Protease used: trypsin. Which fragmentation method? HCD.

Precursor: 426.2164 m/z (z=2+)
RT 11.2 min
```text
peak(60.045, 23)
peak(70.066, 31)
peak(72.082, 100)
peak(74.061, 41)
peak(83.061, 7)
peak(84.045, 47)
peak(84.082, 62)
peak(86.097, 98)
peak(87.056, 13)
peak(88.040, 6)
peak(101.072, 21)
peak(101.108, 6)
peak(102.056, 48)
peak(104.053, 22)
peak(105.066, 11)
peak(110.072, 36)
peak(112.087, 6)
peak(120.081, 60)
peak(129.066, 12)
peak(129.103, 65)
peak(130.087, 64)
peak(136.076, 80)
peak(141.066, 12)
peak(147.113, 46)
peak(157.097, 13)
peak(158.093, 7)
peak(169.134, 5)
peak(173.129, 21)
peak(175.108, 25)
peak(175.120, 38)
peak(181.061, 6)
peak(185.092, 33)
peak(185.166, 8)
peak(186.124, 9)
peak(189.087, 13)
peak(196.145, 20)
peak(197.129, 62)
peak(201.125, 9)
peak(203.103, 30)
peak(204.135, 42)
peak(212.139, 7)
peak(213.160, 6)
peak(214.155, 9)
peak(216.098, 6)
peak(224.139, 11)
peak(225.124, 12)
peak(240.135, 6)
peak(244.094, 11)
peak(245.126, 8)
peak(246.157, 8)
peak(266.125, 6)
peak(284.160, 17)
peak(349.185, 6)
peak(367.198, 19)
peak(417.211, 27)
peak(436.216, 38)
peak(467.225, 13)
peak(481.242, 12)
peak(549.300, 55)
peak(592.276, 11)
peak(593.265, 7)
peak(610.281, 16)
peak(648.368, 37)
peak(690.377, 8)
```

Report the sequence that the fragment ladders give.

The precursor at m/z 426.2164 with charge 2+ has a neutral mass of 850.418 Da.

Beginning at water plus a proton (19.018), read the y ions from the C-terminus:
y1 147.113: +128.095 = K
y2 204.135: +57.022 = G
y3 367.198: +163.063 = Y
y4 481.242: +114.044 = N
y5 610.281: +129.039 = E
The whole peptide (MH+) lies 241.14 above the last y ion, matching a gap consistent with L/I + Q

Partial sequence: <241.14>ENYGK.

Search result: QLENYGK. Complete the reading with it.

241.14 Da is QL, whose residues add up to 241.143.
Whole peptide: calculated 850.418 Da, measured 850.418.

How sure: highly likely
Next best: QIENYGK, less likely
Matched peaks (first sequence):
- y1, 147.113
- y2, 204.135
- y3, 367.198
- y4, 481.242
- y5, 610.281
- y1-H2O, 129.103
- y1-NH3, 130.087
- y2-H2O, 186.124
- y5-H2O, 592.276
- b2-H2O, 224.139
- b2-NH3, 225.124
- b4-H2O, 467.225
- a1, 101.072
- a2, 214.155
- precursor-H2O++, 417.211
- Imm-E-H2O, 84.045
- Imm-K-NH3, 84.082
- Imm-L/I, 86.097
- Imm-N, 87.056
- Imm-K, 101.108
- Imm-E, 102.056
- Imm-Y, 136.076
Looks chimeric with: TTVLSSSR, 2+, precursor 425.74. Ions: y1 175.120, b2 203.103, y3 349.185, y4 436.216, y5 549.300, y6 648.368